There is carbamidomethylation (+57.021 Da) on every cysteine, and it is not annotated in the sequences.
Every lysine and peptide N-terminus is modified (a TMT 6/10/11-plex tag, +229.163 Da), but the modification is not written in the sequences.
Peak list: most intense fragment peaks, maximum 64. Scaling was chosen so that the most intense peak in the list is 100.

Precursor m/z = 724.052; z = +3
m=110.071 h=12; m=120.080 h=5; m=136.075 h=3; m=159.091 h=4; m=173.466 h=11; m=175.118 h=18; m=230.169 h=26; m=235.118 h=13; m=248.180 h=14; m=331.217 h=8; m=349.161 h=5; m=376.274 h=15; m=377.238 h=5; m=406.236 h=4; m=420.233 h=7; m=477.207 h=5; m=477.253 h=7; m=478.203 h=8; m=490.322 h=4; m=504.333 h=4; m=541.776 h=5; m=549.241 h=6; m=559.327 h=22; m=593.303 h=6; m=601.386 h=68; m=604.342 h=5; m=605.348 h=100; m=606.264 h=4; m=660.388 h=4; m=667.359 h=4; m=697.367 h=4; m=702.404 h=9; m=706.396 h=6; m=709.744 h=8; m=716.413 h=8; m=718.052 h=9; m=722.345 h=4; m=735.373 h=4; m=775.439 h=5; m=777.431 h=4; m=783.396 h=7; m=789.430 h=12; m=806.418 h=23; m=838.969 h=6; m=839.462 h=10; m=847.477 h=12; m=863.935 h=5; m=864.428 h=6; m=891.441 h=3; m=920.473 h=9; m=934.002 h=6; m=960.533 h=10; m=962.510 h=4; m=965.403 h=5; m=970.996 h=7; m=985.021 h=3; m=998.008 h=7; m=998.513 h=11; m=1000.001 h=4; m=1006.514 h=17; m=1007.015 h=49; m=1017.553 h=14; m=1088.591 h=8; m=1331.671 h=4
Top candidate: FIDPHNEAGPFDPQK
Estimated confidence: highly likely
Modified residues: only the fixed ones | Molecular formula: C94[13C]8H150N22[15N]2O28 | Intensity explained: 52% | Cleavages seen: 13 of 14 | Protein: leucine--tRNA ligase (CTHT_0067600, G0SGU5) | Location: 563-577 | Species: Chaetomium thermophilum | Neutral mass: 2169.134 Da | Order not fixed by the main ion series: P10-F11
Assigned peaks: 376.274 = y1; 504.333 = y2; 601.386 = y3; 716.413 = y4; 960.533 = y6; 1017.553 = y7; 1088.591 = y8; 1331.671 = y10; 783.396 = y12++; 377.238 = b1; 490.322 = b2; 605.348 = b3; 702.404 = b4; 839.462 = b5; 420.233 = b5++; 477.253 = b6++; 541.776 = b7++; 235.118 = internal PH; 349.161 = internal PHN; 478.203 = internal PHNE; 549.241 = internal PHNEA; 606.264 = internal PHNEAG; 110.071 = imm(H); 120.080 = imm(F); 230.169 = cleaved tag

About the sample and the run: Sample: Thermochaetoides thermophila. Conditions of this sample: strain: CGMCC 3.17990; material: mycelium; medium: CCM medium; time: 3 days growth; temperature: 30, 50 and 55 °C mixed in one TMT set; fraction: 14. enzyme=trypsin. Precursors were fragmented using HCD; instrument: Q Exactive Plus.